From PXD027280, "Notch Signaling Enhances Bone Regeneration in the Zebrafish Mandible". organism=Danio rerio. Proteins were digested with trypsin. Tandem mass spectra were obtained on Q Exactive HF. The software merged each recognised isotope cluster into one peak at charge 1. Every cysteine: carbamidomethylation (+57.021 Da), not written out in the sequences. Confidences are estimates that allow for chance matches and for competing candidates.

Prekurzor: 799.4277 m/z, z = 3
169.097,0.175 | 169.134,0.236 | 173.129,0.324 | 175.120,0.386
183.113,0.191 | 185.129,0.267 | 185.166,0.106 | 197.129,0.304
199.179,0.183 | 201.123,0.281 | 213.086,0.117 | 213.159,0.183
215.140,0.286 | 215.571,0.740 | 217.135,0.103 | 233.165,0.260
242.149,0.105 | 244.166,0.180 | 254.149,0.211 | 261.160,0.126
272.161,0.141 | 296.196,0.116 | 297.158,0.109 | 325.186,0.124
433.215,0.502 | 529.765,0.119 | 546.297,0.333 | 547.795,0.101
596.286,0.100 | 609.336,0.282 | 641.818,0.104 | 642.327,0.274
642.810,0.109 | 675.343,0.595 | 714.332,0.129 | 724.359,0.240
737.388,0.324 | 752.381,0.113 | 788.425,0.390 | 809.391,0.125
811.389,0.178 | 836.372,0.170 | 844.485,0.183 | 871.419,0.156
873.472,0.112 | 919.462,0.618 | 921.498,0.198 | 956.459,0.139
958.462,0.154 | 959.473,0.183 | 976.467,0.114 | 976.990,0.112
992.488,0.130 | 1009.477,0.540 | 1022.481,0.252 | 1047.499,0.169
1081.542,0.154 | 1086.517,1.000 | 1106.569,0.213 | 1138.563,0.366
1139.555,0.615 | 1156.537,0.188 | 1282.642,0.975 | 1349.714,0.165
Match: IASIANLDHLTSLQMLELGSNR - good
Elemental formula: C102H174N30O34S
Calculated mass: 2395.2529 Da
Mass error: +3.5 ppm
Cleavages seen: 8 of 21
Measured neutral mass: 2395.261 Da
Residues the ladder does not order: I1-A2, I4-Q14, G19-N21
Peak assignments: {"y1 +R": 175.120, "y4 +GSN": 433.215, "y5 +L": 546.297, "y6 +E": 675.343, "y7 +L": 788.425, "y8 +M": 919.462, "y20²⁺": 1106.569, "b2 +IA": 185.129, "b3 +S": 272.161, "b3-H2O": 254.149, "a3": 244.166}